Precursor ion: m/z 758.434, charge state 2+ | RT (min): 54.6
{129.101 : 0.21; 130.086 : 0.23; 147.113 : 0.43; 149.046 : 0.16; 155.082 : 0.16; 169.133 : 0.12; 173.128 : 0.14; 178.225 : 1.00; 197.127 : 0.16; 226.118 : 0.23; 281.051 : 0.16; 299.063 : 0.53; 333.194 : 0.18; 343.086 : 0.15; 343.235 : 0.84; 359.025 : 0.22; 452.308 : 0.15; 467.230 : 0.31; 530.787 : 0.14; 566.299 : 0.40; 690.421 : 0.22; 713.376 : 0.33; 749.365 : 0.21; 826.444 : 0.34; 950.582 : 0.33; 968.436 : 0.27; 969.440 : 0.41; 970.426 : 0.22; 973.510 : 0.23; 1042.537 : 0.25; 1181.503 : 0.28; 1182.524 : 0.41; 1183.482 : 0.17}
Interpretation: SLEHVFLFSIPVK (0.99)
Modified residues: none; Formula: C74H114N16O18; Theoretical neutral mass: 1514.8497 Da; Explained intensity: 44%; Backbone bonds with an ion: 8 of 12; Protein match: Uncharacterized protein (I4F81_001417, A0ACC3BLX3); Location: 80-92; Observed mass: 1514.853 Da
Peak annotations: 130.09 is y1-NH3; 147.11 is y1; 173.13 is a2; 343.24 is y3; 467.23 is b4; 530.79 is b9++; 566.30 is b5; 690.42 is y6; 713.38 is b6; 826.44 is b7; 950.58 is y8; 973.51 is b8; 1042.54 is b9-H2O

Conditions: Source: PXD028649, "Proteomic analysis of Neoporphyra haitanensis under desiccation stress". Species sampled: Pyropia haitanensis. Freeze-dried thalli lysed in SDT buffer, acetone-precipitated, trypsin-digested, desalted; peptides fractionated and analysed by nano-LC (Easy-nLC 1200, PepMap C18) MS/MS on an Orbitrap Fusion Lumos; label-free quantification. Conditions of this sample: material: thalli; treatment: hydrated (control). Proteolytic enzyme: trypsin. Acquisition: HCD on Orbitrap Fusion Lumos.